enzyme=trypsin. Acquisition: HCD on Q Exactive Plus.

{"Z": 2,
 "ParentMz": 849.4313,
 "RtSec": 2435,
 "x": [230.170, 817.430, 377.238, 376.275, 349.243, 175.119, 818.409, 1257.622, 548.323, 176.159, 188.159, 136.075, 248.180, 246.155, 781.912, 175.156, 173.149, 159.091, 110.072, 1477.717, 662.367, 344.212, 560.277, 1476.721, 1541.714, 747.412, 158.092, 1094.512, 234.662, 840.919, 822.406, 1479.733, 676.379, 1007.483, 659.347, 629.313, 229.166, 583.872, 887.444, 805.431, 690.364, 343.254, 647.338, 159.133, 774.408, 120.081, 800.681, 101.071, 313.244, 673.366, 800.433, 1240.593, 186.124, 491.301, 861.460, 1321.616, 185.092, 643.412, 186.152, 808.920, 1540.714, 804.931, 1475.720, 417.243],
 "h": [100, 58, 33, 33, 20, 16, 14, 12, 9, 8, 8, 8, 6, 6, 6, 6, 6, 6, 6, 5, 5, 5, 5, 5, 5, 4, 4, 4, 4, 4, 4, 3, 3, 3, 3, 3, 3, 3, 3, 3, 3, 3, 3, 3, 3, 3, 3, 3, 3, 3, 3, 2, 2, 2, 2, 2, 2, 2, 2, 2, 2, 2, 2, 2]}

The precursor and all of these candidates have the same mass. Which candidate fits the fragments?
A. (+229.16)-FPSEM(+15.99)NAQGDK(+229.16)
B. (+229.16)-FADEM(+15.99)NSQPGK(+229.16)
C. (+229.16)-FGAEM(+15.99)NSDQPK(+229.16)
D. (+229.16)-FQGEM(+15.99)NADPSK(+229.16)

Candidate A.

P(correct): 99%
What each peak is:
m/z 101.071: immonium Q
m/z 120.081: immonium F
m/z 230.170: intact tag
m/z 349.243: a1
m/z 376.275: y1
m/z 377.238: b1
m/z 491.301: y2
m/z 548.323: y3
m/z 662.367: a4
m/z 676.379: y4
m/z 690.364: b4
m/z 747.412: y5
m/z 817.430: precursor-CH4SO(2+)
m/z 840.919: precursor-NH3(2+)
m/z 861.460: y6
m/z 887.444: b6-CH4SO
m/z 1257.622: y10-CH4SO
m/z 1321.616: y10